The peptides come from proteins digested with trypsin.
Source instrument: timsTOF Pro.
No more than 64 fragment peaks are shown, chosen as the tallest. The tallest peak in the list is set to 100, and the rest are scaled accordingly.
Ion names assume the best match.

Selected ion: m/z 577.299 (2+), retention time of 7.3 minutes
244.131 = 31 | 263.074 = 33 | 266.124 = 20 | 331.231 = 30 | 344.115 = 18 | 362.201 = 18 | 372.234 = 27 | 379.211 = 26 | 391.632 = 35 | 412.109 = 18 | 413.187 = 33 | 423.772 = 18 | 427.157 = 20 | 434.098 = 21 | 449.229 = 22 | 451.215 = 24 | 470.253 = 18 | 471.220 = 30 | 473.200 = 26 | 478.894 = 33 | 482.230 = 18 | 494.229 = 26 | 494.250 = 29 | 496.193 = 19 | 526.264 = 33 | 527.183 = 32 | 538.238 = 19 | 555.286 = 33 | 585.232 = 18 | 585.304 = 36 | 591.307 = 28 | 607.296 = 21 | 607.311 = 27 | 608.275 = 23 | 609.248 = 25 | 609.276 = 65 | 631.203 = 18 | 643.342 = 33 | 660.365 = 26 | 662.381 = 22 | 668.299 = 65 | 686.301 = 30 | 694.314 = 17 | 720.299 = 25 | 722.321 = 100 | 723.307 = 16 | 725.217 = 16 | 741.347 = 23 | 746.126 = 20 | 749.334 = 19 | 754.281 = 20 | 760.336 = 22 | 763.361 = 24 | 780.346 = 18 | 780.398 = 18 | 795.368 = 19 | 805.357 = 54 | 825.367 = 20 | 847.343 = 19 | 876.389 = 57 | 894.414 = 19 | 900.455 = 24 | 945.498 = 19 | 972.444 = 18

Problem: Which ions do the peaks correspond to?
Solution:
y3 +ALK: 331.231
y6 +NNT: 660.365
y9 +GLD: 945.498
b3 +HAG: 266.124
b4 +L: 379.211
b5 +D: 494.229
b6 +N: 608.275
b7 +N: 722.321
b9 +TA: 894.414
y6-NH3: 643.342
b8-H2O: 805.357
b9-H2O: 876.389

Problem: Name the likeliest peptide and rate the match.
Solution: HAGLDNNTALK [99%]

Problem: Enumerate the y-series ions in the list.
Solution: y3, y6 and y9.

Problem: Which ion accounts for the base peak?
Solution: The annotation at m/z 722.321 is b7, which stands for the first 7 residues (HAGLDNN), charge 1+.